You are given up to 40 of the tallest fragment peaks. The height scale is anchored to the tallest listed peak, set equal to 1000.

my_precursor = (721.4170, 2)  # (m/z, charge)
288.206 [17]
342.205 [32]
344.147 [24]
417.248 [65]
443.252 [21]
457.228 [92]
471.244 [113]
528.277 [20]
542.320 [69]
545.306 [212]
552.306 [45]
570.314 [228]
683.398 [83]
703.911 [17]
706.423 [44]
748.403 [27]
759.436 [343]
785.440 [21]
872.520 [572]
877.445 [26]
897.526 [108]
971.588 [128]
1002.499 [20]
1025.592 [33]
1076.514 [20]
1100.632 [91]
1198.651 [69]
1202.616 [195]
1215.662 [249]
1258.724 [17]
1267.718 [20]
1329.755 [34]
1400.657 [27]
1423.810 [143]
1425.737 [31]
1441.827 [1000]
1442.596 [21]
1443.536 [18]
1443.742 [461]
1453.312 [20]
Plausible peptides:
1) LLDEVLK[hydroxyisobutyryl]QEIR, 90%
Calculated mass: 1440.8188 Da; Precursor error: +0.5 ppm; Bonds covered: 9 of 10; Species: Mus musculus; Precursor neutral mass: 1440.819 Da; Peptide ends: one end was not made by the enzyme; Stretches of unproven order: none
Peak annotations:
y2 288.206
y3 417.248
y4 545.306
y5 759.436
y6 872.520
y7 971.588
y8 1100.632
y9 1215.662
b3 342.205
b4 471.244
b5 570.314
b6 683.398
b7 897.526
b8 1025.592
b10 1267.718
y4-NH3 528.277
b5-H2O 552.306
a4 443.252
a5 542.320
parent 1441.827
internal-DEV 344.147
internal-LDEV 457.228

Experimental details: Taxon: Mus musculus. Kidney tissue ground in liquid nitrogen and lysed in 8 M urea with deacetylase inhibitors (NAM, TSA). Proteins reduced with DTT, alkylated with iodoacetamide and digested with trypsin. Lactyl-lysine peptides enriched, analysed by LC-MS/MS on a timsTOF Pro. The sample: material: kidney. The peptides result from digestion with trypsin. Tandem mass spectra were obtained on timsTOF Pro. The peak lists were processed by MaxQuant, which moves fragments of known charge to their 1+ m/z.